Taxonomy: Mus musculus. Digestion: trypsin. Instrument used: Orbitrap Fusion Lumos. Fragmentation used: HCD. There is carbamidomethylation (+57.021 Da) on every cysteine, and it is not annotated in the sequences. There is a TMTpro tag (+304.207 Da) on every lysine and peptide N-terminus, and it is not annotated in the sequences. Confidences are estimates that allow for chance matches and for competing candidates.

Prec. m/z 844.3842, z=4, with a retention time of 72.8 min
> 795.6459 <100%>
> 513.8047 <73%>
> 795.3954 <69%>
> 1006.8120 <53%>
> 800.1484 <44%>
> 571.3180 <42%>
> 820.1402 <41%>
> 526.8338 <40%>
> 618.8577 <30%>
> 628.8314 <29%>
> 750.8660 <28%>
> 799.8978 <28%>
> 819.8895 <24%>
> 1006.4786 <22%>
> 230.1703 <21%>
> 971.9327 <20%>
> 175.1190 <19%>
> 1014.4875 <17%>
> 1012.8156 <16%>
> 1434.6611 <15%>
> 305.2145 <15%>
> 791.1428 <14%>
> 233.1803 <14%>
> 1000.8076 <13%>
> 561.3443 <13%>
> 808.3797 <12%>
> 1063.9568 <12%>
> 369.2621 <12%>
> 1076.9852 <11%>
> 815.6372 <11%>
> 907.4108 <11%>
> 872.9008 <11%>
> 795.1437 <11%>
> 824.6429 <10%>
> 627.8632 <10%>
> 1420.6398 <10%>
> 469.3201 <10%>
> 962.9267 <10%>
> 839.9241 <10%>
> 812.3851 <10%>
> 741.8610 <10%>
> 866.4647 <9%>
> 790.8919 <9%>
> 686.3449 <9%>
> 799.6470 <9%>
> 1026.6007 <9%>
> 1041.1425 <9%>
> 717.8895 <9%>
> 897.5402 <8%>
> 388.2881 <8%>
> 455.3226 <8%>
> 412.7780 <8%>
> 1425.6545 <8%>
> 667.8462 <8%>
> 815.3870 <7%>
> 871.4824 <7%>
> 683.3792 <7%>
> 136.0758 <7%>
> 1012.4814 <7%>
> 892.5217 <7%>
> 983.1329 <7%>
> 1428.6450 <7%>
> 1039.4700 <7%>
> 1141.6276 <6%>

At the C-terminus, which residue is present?
Arginine, i.e. R.

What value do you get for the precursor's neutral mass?
3373.508 Da, from (m/z − 1.00728) × 4.

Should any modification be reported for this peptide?
Yes. Modification list: phosphorylation on S5 and phosphorylation on S8.

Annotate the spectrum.
175.1190 is y1, 1026.6007 is y5, 513.8047 is y5²⁺, 1141.6276 is y6, 571.3180 is y6²⁺, 628.8314 is y7²⁺, 686.3449 is y8²⁺, 750.8660 is y9²⁺, 808.3797 is y10²⁺, 872.9008 is y11²⁺, 369.2621 is b1²⁺, 412.7780 is b2²⁺, 469.3201 is b3²⁺, 526.8338 is b4²⁺, 667.8462 is b6²⁺, 741.8610 is y9-H2O²⁺, 907.4108 is y12-H3PO4²⁺, 971.9327 is y13-H3PO4²⁺, 561.3443 is b5-H3PO4²⁺, 618.8577 is b6-H3PO4²⁺, 683.3792 is b7-H3PO4²⁺, 819.8895 is precursor-H3PO4⁴⁺, 136.0758 is immonium Y, 305.2145 is whole tag, 820.1402 is precursor-H3PO4⁴⁺ iso1

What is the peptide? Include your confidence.
KSLDS[Phospho]DES[Phospho]EDEDDDYQQKR
Est. probability: 0.99

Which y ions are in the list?
y1, y5, y6, y7, y8, y9, y10 and y11.

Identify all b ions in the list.
b1, b2, b3, b4 and b6.

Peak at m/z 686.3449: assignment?
Ion: y8²⁺. m/z: 686.3449. Corresponds to the last 8 residues (DDDYQQKR), charge 2+.